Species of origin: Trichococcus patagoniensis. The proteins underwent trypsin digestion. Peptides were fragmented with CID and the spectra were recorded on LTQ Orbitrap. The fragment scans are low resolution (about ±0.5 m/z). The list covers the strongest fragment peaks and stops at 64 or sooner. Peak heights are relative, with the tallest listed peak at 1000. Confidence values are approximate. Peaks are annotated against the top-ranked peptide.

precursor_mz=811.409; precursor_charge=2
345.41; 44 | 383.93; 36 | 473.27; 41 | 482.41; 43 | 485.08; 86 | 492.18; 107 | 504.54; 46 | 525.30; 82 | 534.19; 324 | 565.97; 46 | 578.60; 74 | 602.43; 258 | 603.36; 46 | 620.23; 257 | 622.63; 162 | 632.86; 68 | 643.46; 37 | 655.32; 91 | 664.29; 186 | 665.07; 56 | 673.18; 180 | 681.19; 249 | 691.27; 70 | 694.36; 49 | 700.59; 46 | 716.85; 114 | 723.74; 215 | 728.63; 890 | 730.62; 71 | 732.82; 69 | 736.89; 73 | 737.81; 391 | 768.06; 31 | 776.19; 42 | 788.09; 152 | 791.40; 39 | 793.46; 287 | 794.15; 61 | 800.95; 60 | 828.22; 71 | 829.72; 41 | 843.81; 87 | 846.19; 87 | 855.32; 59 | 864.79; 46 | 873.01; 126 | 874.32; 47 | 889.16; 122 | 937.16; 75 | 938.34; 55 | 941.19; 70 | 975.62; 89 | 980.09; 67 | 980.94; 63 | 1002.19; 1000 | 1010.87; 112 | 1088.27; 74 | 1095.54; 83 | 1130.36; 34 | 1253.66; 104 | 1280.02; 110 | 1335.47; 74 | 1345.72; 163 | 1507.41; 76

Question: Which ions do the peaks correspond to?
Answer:
- y4, 492.18
- y5, 620.23
- y7, 846.19
- y8, 975.62
- y13 2+, 768.06
- b5, 534.19
- b7, 776.19
- b8, 889.16
- b9, 1002.19
- b12, 1345.72
- b13 2+, 737.81

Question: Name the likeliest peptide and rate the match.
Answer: SAEM[Oxidation]VIELLKNTEE [99%]

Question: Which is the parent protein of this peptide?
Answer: 5'-methylthioadenosine/S-adenosylhomocysteine nucleosidase (mtnN, A0A2T5IR48), residues 217 to 230.

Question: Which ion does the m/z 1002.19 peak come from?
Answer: At m/z 1002.19 the ion is b9, which denotes the first 9 residues (SAEMVIELL), charge 1+.

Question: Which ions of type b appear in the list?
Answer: b5, b7, b8, b9, b12 and b13.